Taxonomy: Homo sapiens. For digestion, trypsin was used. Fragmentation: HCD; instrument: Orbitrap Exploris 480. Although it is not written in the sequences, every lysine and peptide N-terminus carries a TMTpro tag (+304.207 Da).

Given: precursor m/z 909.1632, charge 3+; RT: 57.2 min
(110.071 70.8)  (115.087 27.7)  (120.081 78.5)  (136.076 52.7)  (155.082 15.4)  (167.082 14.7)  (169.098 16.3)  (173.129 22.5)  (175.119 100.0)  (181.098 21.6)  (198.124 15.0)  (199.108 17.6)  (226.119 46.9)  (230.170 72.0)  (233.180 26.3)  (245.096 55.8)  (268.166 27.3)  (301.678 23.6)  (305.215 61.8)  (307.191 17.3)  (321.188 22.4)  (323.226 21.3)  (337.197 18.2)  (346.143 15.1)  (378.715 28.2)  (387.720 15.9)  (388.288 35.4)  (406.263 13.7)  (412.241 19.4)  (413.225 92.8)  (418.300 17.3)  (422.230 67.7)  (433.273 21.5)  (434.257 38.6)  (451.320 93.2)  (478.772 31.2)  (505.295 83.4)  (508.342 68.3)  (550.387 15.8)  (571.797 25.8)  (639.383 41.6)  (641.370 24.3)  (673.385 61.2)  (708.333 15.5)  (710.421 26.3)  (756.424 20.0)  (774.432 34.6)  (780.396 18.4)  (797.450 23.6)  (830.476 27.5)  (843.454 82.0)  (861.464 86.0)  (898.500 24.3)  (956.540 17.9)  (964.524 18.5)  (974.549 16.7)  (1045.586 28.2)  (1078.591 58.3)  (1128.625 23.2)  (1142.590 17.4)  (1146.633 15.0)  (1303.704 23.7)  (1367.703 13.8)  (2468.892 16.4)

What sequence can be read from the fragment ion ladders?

The 3+ precursor at m/z 909.1632 corresponds to a neutral mass of 2724.468 Da.

y ladder from the C-terminus, baseline water + proton = 19.018:
y1 451.320: +432.302 = K(+304.21)
y2 508.342: +57.022 = G
y3 639.383: +131.041 = M
y4 710.421: +71.038 = A
y5 797.450: +87.029 = S
y6 898.500: +101.050 = T
y8 1142.590: +244.090 = possibly M(+15.99) + P
y10 1367.703: +225.113 = possibly P + Q
End of the y ladder to MH+: 1357.77 = residues left unassigned

Here is the b series, read from the N-terminus and starting from a proton (1.007):
b1 434.257: +433.250 = E with the terminal +304.21
b2 505.295: +71.038 = A
b4 673.385: +168.090 = possibly A + P
b5 774.432: +101.047 = T
b6 861.464: +87.032 = S
b7 974.549: +113.085 = L/I
b8 1045.586: +71.037 = A
b9 1146.633: +101.047 = T

The complement of y 1367.703 lies 212.15 from b 1146.633: possibly L/I + V

Reading, N- to C-terminus: EA(168.090 Da)TSLAT(212.15 Da)(225.113 Da)(244.090 Da)TSAMGK (unresolved stretches are given as masses). L stands for leucine or isoleucine, which have the same mass.

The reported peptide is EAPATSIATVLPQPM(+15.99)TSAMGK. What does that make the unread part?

Gap 168.090 -> PA (168.090)
Gap 212.15 -> VL (212.152)
Gap 225.113 -> PQ (225.111)
Gap 244.090 -> PM(+15.99) (244.088)
Total: 2724.469 Da calculated, 2724.468 Da from the precursor.

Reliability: confident
Fragment matches:
  305.215 tag ion
  346.143 int(PM(+15.99)T)
  406.263 a1
  434.257 b1
  451.320 y1
  505.295 b2
  508.342 y2
  571.797 y8(2+)
  639.383 y3
  673.385 b4
  710.421 y4
  756.424 b5-18
  774.432 b5
  797.450 y5
  843.454 b6-18
  861.464 b6
  898.500 y6
  956.540 b7-18
  974.549 b7
  1045.586 b8
  1078.591 y8-64
  1128.625 b9-18
  1142.590 y8
  1146.633 b9
  1303.704 y10-64
  1367.703 y10